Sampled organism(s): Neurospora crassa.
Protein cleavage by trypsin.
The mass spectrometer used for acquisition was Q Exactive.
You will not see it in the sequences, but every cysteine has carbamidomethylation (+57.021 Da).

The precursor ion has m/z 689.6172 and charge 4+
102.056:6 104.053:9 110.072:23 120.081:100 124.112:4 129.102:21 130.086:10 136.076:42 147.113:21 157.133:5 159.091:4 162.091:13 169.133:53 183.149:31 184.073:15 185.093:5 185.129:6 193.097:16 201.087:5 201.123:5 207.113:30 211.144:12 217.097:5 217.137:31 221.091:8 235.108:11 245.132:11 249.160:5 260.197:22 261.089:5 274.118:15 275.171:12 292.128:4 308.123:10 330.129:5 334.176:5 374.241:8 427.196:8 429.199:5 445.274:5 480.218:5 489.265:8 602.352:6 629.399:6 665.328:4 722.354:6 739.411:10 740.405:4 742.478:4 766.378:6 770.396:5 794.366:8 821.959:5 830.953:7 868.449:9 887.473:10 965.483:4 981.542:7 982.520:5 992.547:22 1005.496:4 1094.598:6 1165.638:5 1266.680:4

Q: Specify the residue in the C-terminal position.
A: The residue is lysine (K).

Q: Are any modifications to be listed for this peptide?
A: No, there is none to report.

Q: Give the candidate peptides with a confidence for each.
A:
* FSGYLAEEVVHGTVTALLEHINDLK: very high, 99%

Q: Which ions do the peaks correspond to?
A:
* 147.11 = y1
* 260.20 = y2
* 489.27 = y4
* 602.35 = y5
* 739.41 = y6
* 868.45 = y7
* 981.54 = y8
* 1165.64 = y10
* 1266.68 = y11
* 830.95 = y15²⁺
* 1094.60 = y20²⁺
* 235.11 = b2
* 292.13 = b3
* 129.10 = y1-H2O
* 130.09 = y1-NH3
* 821.96 = y15-H2O²⁺
* 217.10 = b2-H2O
* 274.12 = b3-H2O
* 207.11 = a2
* 157.13 = int. LA-CO
* 185.13 = int. LA
* 193.10 = int. GY-CO
* 201.09 = int. AE
* 201.12 = int. TV
* 221.09 = int. GY
* 308.12 = int. SGY
* 330.13 = int. AEE
* 334.18 = int. GYL
* 429.20 = int. AEEV
* 480.22 = int. HIND
* 102.06 = imm. E
* 110.07 = imm. H
* 120.08 = imm. F
* 136.08 = imm. Y

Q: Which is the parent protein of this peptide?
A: Thioredoxin (NCU03714, Q1K7Y6), residues 389 to 413.